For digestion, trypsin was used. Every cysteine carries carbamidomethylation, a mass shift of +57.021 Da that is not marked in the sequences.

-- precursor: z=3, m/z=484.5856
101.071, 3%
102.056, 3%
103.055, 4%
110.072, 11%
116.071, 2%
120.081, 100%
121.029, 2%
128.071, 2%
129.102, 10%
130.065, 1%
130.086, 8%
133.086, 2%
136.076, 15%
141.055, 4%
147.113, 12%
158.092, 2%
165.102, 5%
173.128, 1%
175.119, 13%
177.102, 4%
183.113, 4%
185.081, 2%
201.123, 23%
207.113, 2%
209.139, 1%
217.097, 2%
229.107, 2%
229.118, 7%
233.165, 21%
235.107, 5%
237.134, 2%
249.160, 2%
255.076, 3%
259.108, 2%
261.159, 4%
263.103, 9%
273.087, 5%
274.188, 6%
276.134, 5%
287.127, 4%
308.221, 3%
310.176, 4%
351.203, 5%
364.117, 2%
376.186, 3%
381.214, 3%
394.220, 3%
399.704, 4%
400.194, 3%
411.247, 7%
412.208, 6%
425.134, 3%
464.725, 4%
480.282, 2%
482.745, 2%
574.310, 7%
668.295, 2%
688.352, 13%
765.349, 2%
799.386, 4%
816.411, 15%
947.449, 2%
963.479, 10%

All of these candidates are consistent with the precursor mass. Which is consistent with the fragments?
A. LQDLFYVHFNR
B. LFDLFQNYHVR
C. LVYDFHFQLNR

Option B.

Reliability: 99%
Assignments: Imm-Q 101.071, Imm-H 110.072, Imm-F 120.081, Imm-Y 136.076, y1-NH3 158.092, y1 175.119, internal-DL-CO 201.123, internal-HV-CO 209.139, internal-DL 229.118, a2 233.165, internal-FD-CO 235.107, internal-HV 237.134, b2 261.159, internal-FD 263.103, y2 274.188, internal-FQ 276.134, b3 376.186, y3-NH3 394.220, y6-NH3++ 400.194, y3 411.247, y4 574.310, y5 688.352, y6-NH3 799.386, y6 816.411, y7 963.479